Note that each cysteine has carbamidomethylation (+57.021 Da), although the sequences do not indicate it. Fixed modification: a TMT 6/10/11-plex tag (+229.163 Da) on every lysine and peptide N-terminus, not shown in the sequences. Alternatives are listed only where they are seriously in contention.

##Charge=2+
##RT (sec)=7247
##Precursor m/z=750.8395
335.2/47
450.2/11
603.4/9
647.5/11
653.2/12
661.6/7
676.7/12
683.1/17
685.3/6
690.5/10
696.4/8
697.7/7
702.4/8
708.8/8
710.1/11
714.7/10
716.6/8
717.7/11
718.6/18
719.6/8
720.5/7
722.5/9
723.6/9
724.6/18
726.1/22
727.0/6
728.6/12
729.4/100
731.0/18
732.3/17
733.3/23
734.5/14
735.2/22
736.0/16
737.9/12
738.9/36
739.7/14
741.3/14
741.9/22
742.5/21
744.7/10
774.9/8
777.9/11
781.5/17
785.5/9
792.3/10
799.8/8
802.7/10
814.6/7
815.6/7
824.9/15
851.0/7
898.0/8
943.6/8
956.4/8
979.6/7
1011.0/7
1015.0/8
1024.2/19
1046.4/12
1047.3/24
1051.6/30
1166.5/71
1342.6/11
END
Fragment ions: -
Match: no confident match
Measured neutral mass: 1499.664 Da

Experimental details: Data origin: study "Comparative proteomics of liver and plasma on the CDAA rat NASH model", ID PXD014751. Source organism: Rattus norvegicus. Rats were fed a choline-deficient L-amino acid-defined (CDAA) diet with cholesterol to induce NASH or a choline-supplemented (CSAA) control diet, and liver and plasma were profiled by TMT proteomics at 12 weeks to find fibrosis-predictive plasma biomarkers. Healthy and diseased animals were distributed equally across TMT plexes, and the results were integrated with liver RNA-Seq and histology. Sample details: strain: Han Wistar (RjHan:WI); time: 12 weeks on diet; diet: CDAA and CSAA animals mixed in one TMT plex. Cleaved with trypsin. Run on Orbitrap Fusion Lumos, fragmented with CID. Fragments were measured at unit resolution, so match them within 0.5 m/z.